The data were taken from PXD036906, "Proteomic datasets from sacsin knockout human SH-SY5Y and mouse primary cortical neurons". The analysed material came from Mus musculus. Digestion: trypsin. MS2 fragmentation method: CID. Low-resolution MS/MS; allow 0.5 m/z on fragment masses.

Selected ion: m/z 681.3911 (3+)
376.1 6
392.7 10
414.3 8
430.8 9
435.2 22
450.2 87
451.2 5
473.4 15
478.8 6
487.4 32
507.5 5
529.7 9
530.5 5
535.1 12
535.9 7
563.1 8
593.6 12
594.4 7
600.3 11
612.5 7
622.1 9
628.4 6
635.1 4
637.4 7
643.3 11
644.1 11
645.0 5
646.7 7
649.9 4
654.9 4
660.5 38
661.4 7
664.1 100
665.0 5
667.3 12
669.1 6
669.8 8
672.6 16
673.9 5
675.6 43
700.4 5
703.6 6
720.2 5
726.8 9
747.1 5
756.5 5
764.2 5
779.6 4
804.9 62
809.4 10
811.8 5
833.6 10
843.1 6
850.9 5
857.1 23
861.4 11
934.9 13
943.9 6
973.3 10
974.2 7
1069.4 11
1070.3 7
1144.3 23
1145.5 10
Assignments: y6 (643.3) | y7 +L (756.5) | y10 +PES (1069.4) | y10++ (535.1) | b5++ (430.8) | b6 +L (973.3) | b6++ (487.4) | b10++ (700.4) | b12++ +TG (779.6) | b15++ +NPV (934.9) | b3 or b8++ (600.3) | p-H2O+++ (675.6) | b6 M+1 (974.2) | y10 M+1 (1070.3)
Interpretation: (+229.16)-RITYPLPESLTGNPVR
Conf.: 98%
Competing matches: none close
Elemental formula: C89[13C]4H153N24[15N]O26
Precursor error: -0.4 ppm
Explained intensity: 21%
Bond coverage: 6 of 15
From protein: Reelin (Reln, Q60841)
Protein positions: 2819-2834
Taxon: Mus musculus
Measured neutral mass: 2041.151 Da
Order not fixed by the main ion series: R1-P5, P7-S9, T11-G12, N13-V15